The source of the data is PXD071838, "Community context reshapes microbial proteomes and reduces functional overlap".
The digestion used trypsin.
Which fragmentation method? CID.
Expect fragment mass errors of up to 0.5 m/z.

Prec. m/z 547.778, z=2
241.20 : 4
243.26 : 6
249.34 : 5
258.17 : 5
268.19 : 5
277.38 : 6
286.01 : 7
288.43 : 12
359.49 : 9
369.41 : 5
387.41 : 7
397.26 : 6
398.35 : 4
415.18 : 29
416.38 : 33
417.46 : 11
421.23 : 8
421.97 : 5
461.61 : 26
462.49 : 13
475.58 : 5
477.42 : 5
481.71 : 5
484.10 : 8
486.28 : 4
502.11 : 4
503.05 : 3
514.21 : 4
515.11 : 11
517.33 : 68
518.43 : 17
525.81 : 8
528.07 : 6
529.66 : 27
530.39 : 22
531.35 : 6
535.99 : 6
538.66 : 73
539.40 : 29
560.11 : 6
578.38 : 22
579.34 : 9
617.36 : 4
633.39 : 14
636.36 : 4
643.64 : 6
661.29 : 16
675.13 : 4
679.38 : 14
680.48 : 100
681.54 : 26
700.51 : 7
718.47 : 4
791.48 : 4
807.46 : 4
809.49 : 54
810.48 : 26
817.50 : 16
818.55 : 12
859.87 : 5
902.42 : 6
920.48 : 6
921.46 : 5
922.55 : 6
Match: N(deam)GLEYTGALR (very strong, 99%)
Molecular formula: C47H75N13O17; Calculated monoisotopic mass: 1093.5404 Da; Share of listed intensity explained: 63%; Backbone bonds with an ion: 8 of 9; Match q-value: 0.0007; From protein: Peptidase M16C associated domain-containing protein (SAMN02745229_02313, A0A1M5ZJ45); Protein positions: 805-814; Residues whose order the peaks leave open: N1-G2
Fragment assignments:
680.48	y6
538.66	prec-18^2
517.33	y5
809.49	y7
416.38	y4
415.18	b4
810.48	y7 isotope
681.54	y6 isotope
578.38	b5
518.43	y5 isotope
661.29	b6-18
679.38	b6
288.43	y2
417.46	y4 isotope
359.49	y3
579.34	b5 isotope
920.48	b9
922.55	y8
397.26	b4-18
268.19	b3-18
258.17	a3
921.46	b9 isotope
718.47	b7-18
807.46	b8
791.48	y7-18